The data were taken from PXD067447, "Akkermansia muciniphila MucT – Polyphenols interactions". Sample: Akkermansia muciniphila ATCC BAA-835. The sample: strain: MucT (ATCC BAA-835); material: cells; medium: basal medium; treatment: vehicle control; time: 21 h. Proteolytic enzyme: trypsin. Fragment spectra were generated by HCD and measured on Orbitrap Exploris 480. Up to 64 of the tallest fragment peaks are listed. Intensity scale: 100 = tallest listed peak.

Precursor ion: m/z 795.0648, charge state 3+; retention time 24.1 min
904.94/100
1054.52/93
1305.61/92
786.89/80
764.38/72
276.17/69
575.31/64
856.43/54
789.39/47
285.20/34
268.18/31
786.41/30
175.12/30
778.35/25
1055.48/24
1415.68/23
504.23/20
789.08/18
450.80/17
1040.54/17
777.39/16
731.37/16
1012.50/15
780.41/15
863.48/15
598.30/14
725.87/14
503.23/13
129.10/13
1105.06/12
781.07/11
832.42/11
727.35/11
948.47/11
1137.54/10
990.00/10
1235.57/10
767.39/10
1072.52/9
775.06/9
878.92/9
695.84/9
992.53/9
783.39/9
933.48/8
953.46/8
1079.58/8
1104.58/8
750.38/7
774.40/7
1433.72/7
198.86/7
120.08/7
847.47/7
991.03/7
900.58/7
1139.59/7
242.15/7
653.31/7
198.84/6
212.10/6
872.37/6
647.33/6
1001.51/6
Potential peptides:
1) ASAIQRNDYAGFRTAADLGETR	fairly high, 90%
PTMs: none
Monoisotopic mass: 2382.1676 Da
Bonds covered: 9 of 21
Annotation: imm(F) 120.08, y1 175.12, b3-H2O 212.10, IQ internal 242.15, y2 276.17, y5 575.31, y12^2 647.33, b13^2 725.87, y14^2 764.38, precursor-NH3^3 789.39, y8 832.42, b8 856.43, y16^2 878.92, b17^2 904.94, b19^2 990.00, b20^2 1054.52, b10-H2O 1072.52
Probable second peptide in the scan: KRPAPSPEEFFER (2+, m/z 795.41): b2 285.20, y4 598.30, b8 863.48, b9 992.53, b10 1139.59, y11 1305.61